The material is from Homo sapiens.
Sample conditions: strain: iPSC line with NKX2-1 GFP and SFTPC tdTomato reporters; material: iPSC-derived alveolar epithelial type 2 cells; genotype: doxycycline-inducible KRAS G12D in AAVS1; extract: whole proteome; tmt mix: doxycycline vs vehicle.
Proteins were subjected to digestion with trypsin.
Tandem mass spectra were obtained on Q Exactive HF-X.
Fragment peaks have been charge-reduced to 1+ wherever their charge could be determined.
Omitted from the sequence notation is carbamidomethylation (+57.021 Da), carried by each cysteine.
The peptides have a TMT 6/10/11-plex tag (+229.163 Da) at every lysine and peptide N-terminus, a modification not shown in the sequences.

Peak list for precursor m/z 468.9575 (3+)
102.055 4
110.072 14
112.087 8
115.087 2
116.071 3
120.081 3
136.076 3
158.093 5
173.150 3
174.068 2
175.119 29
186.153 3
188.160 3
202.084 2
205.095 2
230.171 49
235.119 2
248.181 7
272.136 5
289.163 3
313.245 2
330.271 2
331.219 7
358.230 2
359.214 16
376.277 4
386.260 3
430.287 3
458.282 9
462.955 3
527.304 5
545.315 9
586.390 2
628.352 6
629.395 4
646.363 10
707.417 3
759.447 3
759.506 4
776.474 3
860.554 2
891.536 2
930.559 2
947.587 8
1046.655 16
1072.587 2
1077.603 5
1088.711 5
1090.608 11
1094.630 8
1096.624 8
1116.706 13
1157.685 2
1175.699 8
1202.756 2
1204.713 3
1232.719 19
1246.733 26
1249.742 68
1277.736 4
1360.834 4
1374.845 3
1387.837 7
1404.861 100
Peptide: EVSTLKNR
Reliability: 99%
Formula: C55[13C]8H111N15[15N]2O18; Monoisotopic mass: 1403.8502 Da; Precursor error: +0.3 ppm; Explained intensity: 56%; Bond coverage: 7 of 7; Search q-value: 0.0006; Neutral mass: 1403.851 Da
Explained peaks:
102.055 4 imm(E)
110.072 14 unassigned
112.087 8 imm(R-NH3)
115.087 2 unassigned
116.071 3 unassigned
120.081 3 unassigned
136.076 3 unassigned
158.093 5 y1-NH3
173.150 3 unassigned
174.068 2 unassigned
175.119 29 y1
186.153 3 unassigned
188.160 3 unassigned
202.084 2 unassigned
205.095 2 unassigned
230.171 49 tag ion
235.119 2 unassigned
248.181 7 unassigned
272.136 5 y2-NH3
289.163 3 y2
313.245 2 unassigned
330.271 2 unassigned
331.219 7 a1
358.230 2 unassigned
359.214 16 b1
376.277 4 unassigned
386.260 3 unassigned
430.287 3 a2
458.282 9 b2
462.955 3 precursor-H2O 3+
527.304 5 b3-H2O
545.315 9 b3
586.390 2 unassigned
628.352 6 b4-H2O
629.395 4 y3-NH3
646.363 10 b4
707.417 3 unassigned
759.447 3 b5
759.506 4 y4
776.474 3 unassigned
860.554 2 y5
891.536 2 unassigned
930.559 2 y6-NH3
947.587 8 y6
1046.655 16 y7
1072.587 2 unassigned
1077.603 5 unassigned
1088.711 5 a6
1090.608 11 unassigned
1094.630 8 unassigned
1096.624 8 unassigned
1116.706 13 b6
1157.685 2 unassigned
1175.699 8 unassigned
1202.756 2 unassigned
1204.713 3 unassigned
1232.719 19 unassigned
1246.733 26 unassigned
1249.742 68 unassigned
1277.736 4 unassigned
1360.834 4 unassigned
1374.845 3 unassigned
1387.837 7 unassigned
1404.861 100 precursor